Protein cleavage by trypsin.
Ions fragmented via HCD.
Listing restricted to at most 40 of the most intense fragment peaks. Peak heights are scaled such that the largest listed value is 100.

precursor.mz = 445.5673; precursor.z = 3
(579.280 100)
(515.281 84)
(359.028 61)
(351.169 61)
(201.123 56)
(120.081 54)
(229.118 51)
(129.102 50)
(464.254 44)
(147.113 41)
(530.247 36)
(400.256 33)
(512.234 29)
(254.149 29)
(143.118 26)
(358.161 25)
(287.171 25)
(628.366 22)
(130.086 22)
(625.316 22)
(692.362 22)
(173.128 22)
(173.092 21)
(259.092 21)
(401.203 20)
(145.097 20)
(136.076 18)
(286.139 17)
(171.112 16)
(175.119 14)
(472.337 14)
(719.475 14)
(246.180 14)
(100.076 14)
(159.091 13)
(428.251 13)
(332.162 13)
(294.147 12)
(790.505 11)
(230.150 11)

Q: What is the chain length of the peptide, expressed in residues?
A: It has 12 residues.

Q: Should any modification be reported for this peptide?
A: Yes, the peptide carries oxidation on M11.

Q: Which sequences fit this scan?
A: ATVEEIIDLGM[Oxidation]K (prob. 0.99)

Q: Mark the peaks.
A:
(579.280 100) y5
(515.281 84) y5-CH4SO
(359.028 61) ?
(351.169 61) y3
(201.123 56) internal TV
(120.081 54) ?
(229.118 51) internal VE
(129.102 50) y1-H2O
(464.254 44) y4
(147.113 41) y1
(530.247 36) b5
(400.256 33) y4-CH4SO
(512.234 29) b5-H2O
(254.149 29) b3-H2O
(143.118 26) internal LG-CO
(358.161 25) internal VEE
(287.171 25) y3-CH4SO
(628.366 22) y6-CH4SO
(130.086 22) y1-NH3
(625.316 22) b6-H2O
(692.362 22) y6
(173.128 22) internal TV-CO
(173.092 21) b2
(259.092 21) internal EE
(401.203 20) b4
(145.097 20) a2
(136.076 18) ?
(286.139 17) internal DLG
(171.112 16) internal LG
(175.119 14) ?
(472.337 14) ?
(719.475 14) ?
(246.180 14) ?
(100.076 14) ?
(159.091 13) ?
(428.251 13) ?
(332.162 13) ?
(294.147 12) y2
(790.505 11) ?
(230.150 11) y2-CH4SO